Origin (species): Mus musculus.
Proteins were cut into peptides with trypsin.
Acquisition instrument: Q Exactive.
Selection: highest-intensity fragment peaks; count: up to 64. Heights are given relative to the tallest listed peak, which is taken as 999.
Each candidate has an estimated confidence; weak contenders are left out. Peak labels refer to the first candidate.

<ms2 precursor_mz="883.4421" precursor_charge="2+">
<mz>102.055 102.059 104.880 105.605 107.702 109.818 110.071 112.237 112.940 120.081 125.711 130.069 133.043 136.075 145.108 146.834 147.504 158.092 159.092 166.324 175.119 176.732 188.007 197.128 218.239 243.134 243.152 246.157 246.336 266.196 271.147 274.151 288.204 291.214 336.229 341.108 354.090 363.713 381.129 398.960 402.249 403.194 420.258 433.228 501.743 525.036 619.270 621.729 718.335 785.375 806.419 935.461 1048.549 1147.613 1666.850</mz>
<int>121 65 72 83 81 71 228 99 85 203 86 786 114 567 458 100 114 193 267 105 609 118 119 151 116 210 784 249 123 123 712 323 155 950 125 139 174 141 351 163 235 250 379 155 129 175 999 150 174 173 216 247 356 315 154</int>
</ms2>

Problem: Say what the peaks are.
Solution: 102.055 -> imm(E), 133.043 -> imm(C(cam)), 145.108 -> whole tag, 158.092 -> y1-NH3, 175.119 -> y1, 246.157 -> a1, 274.151 -> b1, 288.204 -> y2, 403.194 -> b2, 619.270 -> b4, 718.335 -> b5, 806.419 -> y7, 935.461 -> y8, 1048.549 -> y9, 1147.613 -> y10

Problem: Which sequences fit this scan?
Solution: {"[+144.1021]-EETDVLEASLC[+57.0215]SLR": 0.99}

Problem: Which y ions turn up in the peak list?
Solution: y1, y2, y7, y8, y9 and y10.

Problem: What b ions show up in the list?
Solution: b1, b2, b4 and b5.